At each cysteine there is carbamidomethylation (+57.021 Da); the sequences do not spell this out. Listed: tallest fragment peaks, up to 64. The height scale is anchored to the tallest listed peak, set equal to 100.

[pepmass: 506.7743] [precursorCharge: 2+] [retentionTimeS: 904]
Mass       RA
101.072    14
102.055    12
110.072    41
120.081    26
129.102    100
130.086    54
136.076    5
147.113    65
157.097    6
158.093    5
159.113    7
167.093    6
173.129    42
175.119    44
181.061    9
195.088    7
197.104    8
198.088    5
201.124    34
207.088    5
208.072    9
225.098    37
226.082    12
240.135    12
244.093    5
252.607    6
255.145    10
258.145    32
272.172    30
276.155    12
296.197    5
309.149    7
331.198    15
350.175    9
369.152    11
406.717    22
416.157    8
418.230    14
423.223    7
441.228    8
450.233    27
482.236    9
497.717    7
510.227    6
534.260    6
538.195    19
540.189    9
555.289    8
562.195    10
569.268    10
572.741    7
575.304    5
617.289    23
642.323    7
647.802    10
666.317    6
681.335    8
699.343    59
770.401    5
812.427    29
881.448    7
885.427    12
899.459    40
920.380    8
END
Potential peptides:
1) ISIGSHSPSK: very high
Chemical formula: C43H73N13O15
Intensity explained: 63%
Bonds covered: 8 of 9
Order not fixed by the main ion series: P8-S9
Peak labels: 110.072 immonium H, 129.102 y1-H2O, 130.086 y1-NH3, 147.113 y1, 173.129 a2, 197.104 internal SH-CO, 201.124 b2, 207.088 internal SH-H2O, 225.098 internal SH, 240.135 internal SIG-H2O, 258.145 internal SIG, 296.197 b3-H2O, 331.198 y3, 350.175 y7 2+, 369.152 internal GSHS, 406.717 y8 2+, 418.230 y4, 441.228 y9-H2O 2+, 450.233 y9 2+, 555.289 y5, 642.323 y6, 681.335 y7-H2O, 699.343 y7, 812.427 y8, 881.448 y9-H2O, 899.459 y9

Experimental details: The proteins had been digested by trypsin. MS instrument: Q Exactive HF-X.